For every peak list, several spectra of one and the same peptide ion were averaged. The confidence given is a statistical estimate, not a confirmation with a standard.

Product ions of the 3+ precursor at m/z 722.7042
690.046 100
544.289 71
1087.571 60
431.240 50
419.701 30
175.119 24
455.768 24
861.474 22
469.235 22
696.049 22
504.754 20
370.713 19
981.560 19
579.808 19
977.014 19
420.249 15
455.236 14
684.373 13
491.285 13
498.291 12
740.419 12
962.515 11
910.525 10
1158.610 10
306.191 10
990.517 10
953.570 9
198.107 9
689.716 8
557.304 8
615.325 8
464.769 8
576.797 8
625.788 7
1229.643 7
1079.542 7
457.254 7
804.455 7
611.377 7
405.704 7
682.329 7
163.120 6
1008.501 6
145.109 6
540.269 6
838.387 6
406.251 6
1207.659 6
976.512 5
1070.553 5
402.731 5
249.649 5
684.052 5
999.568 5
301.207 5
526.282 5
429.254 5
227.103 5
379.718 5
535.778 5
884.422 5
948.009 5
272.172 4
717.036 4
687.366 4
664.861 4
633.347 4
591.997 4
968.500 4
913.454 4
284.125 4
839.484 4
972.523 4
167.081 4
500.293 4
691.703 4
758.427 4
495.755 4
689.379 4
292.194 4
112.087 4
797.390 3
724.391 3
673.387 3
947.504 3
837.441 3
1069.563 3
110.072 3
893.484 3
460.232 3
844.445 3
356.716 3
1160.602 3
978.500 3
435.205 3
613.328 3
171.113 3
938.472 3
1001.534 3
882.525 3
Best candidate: (itraq4)-RQS(ph)LEVAAPEGPK(itraq4)MER
Probability: 0.99
Modified residues: an iTRAQ 4-plex tag on the N-terminus, phosphorylation on S3 and an iTRAQ 4-plex tag on K13 | Chemical formula: C83[13C]6H153N26[15N]2O30PS | Bond coverage: 9 of 15 | Source protein: Epithelial-stromal interaction protein 1 (Epsti1, Q8VDI1) | Protein positions: 37-52 | Residues the ladder does not order: R1-E5, P12-K13, M14-E15
Peak annotations:
112.087: immonium R-NH3
145.109: intact tag
171.113: VA internal
175.119: y1+
227.103: PE internal
249.649: b3-H3PO4++
284.125: PEG internal
306.191: b4-H3PO4++
370.713: b5-H3PO4++
402.731: y5++
419.701: b5++
420.249: b6-H3PO4++
431.240: y6++
435.205: y3+
455.768: b7-H3PO4++
460.232: b6-H2O++
469.235: b6++
491.285: b8-H3PO4++
498.291: b3-H3PO4+
504.754: b7++
535.778: y8-NH3++
540.269: b8++
544.289: y8++
579.808: y9++
611.377: b4-H3PO4+
615.325: y10++
664.861: y11++
690.046: prec-H3PO4+++
717.036: prec-NH3+++
740.419: b5-H3PO4+
804.455: y5+
838.387: b5+
839.484: b6-H3PO4+
844.445: y6-NH3+
861.474: y6+
910.525: b7-H3PO4+
947.504: b15-H3PO4++
948.009: b15-H3PO4++ 13C
981.560: b8-H3PO4+
990.517: y7+
1008.501: b7+
1069.563: y8-H2O+
1079.542: b8+
1087.571: y8+
1158.610: y9+
1207.659: b10-H3PO4+
1229.643: y10+

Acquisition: The biological source of the sample is Mus musculus. Tandem mass spectra were obtained by HCD.